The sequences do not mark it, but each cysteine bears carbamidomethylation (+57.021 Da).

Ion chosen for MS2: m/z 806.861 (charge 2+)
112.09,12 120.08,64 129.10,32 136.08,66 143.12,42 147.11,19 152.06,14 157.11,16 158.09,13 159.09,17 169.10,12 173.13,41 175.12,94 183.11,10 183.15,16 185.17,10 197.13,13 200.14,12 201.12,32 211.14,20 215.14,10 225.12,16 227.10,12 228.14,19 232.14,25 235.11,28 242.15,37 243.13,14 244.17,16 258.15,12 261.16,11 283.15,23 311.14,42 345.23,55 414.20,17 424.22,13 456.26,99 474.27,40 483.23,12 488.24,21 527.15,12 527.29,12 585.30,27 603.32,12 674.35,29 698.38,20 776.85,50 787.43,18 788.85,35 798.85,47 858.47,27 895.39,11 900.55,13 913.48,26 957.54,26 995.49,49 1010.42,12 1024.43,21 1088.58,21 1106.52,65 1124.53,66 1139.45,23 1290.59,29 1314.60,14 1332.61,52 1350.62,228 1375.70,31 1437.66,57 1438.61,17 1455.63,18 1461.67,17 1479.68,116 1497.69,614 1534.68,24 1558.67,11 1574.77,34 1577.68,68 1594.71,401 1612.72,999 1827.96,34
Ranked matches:
1. DFPEEVAIAEELGR, carrying a calcium ion in place of two protons (+37.947 Da) at an undetermined site | 90%
Source protein: Pro-glucagon (Gcg, P55095)
Assigned peaks:
- 175.12: y1
- 232.14: y2
- 345.23: y3
- 474.27: y4
- 603.32: y5
- 674.35: y6
- 787.43: y7
- 858.47: y8
- 957.54: y9
- 1350.62: y12
- 1497.69: y13
- 527.15: b4
- 1010.42: b9
- 1139.45: b10
- 1438.61: b13
- 157.11: y1-H2O
- 158.09: y1-NH3
- 456.26: y4-H2O
- 585.30: y5-H2O
- 1332.61: y12-H2O
- 1479.68: y13-H2O
- 235.11: a2
- 1612.72: parent
- 112.09: Imm-R-NH3
- 120.08: Imm-F

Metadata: Species sampled: Mus musculus. Sample details: strain: NOD; material: pancreatic islets. Protein cleavage by trypsin. The instrument in this experiment was timsTOF. Peaks come from MaxQuant's processed lists, in which most multiply charged fragments are given as 1+.